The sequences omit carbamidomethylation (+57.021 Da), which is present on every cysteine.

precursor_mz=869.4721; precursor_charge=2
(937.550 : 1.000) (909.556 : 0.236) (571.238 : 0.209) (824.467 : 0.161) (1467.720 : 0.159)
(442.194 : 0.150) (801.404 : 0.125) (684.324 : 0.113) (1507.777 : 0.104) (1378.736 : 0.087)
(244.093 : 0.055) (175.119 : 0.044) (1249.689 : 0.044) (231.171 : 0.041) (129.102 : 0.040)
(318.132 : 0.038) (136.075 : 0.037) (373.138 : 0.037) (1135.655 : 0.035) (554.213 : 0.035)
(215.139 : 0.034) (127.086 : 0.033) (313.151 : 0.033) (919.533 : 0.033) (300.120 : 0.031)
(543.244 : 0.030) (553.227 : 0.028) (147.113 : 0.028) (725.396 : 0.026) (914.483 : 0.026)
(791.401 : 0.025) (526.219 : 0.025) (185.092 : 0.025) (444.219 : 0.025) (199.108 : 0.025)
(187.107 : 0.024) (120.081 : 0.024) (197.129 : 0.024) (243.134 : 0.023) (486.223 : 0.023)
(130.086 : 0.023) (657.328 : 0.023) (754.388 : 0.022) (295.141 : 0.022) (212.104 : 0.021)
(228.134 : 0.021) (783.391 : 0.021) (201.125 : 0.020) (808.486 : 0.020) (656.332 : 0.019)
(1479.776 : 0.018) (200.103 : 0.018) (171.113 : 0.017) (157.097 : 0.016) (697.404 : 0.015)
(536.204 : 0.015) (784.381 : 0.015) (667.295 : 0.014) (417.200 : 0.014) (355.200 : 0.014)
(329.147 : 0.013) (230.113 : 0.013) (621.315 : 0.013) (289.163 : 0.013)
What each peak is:
* 231.171 = y2 +LV
* 801.404 = y7
* 914.483 = y8 +I
* 444.219 = b4
* 725.396 = b7 +PAL
* 824.467 = b8 +V
* 937.550 = b9 +I
* 1135.655 = b11 +PT
* 1249.689 = b12 +N
* 1378.736 = b13 +E
* 1507.777 = b14 +E
* 754.388 = b14++
* 783.391 = y7-H2O
* 784.381 = y7-NH3
* 919.533 = b9-H2O
* 697.404 = a7
* 909.556 = a9
* 1479.776 = a14
* 171.113 = PT-CO internal
* 199.108 = PT internal
* 215.139 = EL-CO internal
* 243.134 = EL internal
* 244.093 = NE internal
* 295.141 = PTN-H2O internal
* 313.151 = PTN internal
* 373.138 = NEE internal
* 442.194 = PTNE internal
* 486.223 = NEEL internal
* 571.238 = PTNEE internal
* 684.324 = PTNEEL internal
Potential peptides:
1. EGTRPALVIPTNEELV, 50%
2. EGTRPAIVIPTNEELV, 50%

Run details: The sample is from Enterobacter cloacae. The sample: strain: ATCC 23355; material: cell lysate; extract: streptavidin enrichment of click-labelled proteins. Proteins were proteolysed with trypsin. Acquired on Q Exactive Plus. Where isotope peaks gave a fragment's charge, it was converted to its singly charged m/z.